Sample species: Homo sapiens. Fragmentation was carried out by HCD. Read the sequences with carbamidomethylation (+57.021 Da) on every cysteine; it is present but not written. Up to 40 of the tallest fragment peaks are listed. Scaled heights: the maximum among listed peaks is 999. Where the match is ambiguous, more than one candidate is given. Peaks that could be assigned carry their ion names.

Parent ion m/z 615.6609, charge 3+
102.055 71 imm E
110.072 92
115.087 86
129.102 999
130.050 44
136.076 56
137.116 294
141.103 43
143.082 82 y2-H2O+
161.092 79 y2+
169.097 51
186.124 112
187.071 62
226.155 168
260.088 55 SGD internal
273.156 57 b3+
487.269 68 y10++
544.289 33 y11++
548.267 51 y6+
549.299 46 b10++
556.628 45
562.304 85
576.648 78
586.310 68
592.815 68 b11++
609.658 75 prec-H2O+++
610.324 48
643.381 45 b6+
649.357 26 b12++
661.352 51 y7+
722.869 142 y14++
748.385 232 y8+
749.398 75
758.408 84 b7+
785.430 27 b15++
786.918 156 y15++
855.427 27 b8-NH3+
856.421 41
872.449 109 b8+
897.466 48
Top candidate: SGKKLEDNPKSLKSGDAA
Match confidence: very high, 99%
PTMs: none; Chemical formula: C77H133N23O29; Monoisotopic mass: 1843.9640 Da; Share of listed intensity explained: 39%; Backbone bonds with an ion: 10 of 17; Protein match: Elongation factor 1-alpha 2 (EEF1A2, Q05639); Residues: 383-400; Taxon: Homo sapiens; Neutral mass: 1843.961 Da